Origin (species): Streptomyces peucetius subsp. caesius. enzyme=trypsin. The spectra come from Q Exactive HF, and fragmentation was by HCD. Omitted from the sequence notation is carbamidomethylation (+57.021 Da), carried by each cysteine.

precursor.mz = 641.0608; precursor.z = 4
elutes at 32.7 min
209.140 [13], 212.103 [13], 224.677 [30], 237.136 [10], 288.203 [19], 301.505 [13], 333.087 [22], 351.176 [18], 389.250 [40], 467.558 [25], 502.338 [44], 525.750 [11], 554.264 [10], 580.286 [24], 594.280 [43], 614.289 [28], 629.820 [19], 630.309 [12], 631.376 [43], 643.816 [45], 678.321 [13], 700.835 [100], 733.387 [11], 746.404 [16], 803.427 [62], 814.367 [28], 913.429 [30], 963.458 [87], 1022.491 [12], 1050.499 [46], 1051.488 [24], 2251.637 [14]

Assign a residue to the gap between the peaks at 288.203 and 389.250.
The residue mass of threonine (T) is 101.048, which matches the gap of 101.047.

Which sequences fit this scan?
1. GLRDGDAEVHHVNPTCGDEITLR (prob. 0.99)

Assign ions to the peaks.
209.140 internal VH-28; 212.103 internal NP; 237.136 internal VH; 288.203 y2; 333.087 internal CGD; 351.176 internal HVN; 389.250 y3; 467.558 b13(3+); 502.338 y4; 525.750 b10(2+); 594.280 b11(2+); 614.289 b6; 631.376 y5; 643.816 b12(2+); 700.835 b13(2+); 746.404 y6; 803.427 y7; 814.367 b8; 913.429 b9; 963.458 y8; 1050.499 b10; 1051.488 y19-18(2+)

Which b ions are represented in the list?
b6, b8, b9, b10, b11, b12 and b13.

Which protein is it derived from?
SUF system NifU family Fe-S cluster assembly protein (OGH68_08300, A0ABY6I3S3), residues 22 to 44.

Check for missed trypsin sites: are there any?
The enzyme failed to cut after R3, giving a count of 1.